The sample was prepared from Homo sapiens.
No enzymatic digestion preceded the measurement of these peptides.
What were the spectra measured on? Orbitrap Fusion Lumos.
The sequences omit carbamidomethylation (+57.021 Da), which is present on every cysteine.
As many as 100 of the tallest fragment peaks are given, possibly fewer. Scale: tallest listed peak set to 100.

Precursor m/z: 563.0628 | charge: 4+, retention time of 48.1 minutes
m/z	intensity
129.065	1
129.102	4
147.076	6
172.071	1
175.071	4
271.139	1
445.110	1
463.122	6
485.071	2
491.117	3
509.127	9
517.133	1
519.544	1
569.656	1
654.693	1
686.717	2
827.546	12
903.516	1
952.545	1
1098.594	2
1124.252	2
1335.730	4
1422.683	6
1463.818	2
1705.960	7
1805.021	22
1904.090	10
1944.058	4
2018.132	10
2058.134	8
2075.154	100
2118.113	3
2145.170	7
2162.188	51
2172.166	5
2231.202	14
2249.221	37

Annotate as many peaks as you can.
mz,ion
827.546,y(7)
1335.730,y(11)
1463.818,y(12)
1705.960,y(14)
1805.021,y(15)
1904.090,y(16)
952.545,y(16)(2+)
2018.132,y(17)
2075.154,y(18)
519.544,y(18)(4+)
2162.188,y(19)
175.071,b(2)
1422.683,b(13)
2118.113,b(19)
2058.134,y(18)-17
2145.170,y(19)-17
147.076,a(2)
2249.221,precursor
172.071,internal GN
271.139,internal GNV

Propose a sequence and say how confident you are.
{"SSGNVVNKKTYEDLKRQGLL": "secure"}